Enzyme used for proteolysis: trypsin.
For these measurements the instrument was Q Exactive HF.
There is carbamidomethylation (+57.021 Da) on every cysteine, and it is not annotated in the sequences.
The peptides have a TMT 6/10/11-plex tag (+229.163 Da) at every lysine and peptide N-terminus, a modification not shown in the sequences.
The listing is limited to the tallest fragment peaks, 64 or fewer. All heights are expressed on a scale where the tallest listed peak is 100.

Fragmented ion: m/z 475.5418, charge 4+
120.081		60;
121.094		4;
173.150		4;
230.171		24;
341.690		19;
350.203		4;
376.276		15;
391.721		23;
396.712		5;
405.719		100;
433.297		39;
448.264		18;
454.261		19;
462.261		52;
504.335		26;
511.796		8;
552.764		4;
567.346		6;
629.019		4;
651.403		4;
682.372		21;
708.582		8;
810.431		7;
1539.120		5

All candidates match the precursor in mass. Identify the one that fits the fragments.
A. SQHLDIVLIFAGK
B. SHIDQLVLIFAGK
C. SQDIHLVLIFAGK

Final answer: B, SHIDQLVLIFAGK. Matched b and y ions per candidate: 8 for A, 12 for B and 8 for C.

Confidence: 0.99
Peaks accounted for: {"405.719": "b5^2", "120.081": "imm F", "462.261": "b6^2", "433.297": "y2", "504.335": "y3", "230.171": "tag ion", "682.372": "b4", "341.690": "b4^2", "454.261": "b2", "376.276": "y1", "511.796": "b7^2", "810.431": "b5", "567.346": "b3", "396.712": "b5-H2O^2", "651.403": "y4"}